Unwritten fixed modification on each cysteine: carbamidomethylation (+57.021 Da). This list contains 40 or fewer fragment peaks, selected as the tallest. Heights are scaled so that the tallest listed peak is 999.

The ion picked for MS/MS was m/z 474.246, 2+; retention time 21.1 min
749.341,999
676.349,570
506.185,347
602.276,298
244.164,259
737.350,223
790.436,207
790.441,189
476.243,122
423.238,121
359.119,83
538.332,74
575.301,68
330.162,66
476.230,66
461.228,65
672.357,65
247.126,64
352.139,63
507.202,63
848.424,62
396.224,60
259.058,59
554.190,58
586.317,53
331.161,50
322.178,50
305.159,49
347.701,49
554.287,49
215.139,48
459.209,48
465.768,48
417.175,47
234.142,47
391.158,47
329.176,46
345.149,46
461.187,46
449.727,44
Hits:
1. VVFGADDPK 98%
Modified residues: none; Monoisotopic mass: 946.4760 Da; Bond coverage: 4 of 8; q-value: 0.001; Measured neutral mass: 946.477 Da; Residues the ladder does not order: G4-D7, P8-K9
Assignments: y7 = 749.341 | y6 = 602.276 | y2 = 244.164 | internal-GADD = 359.119 | y8 = 848.424

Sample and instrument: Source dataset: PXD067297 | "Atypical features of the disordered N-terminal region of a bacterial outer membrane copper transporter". Source species: Caulobacter vibrioides NA1000. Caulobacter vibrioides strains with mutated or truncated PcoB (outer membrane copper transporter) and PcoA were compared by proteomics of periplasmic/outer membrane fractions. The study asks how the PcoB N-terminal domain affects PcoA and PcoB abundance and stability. The sample: strain: NA1000; medium: PYE. For digestion, trypsin was used. MS instrument: timsTOF Pro.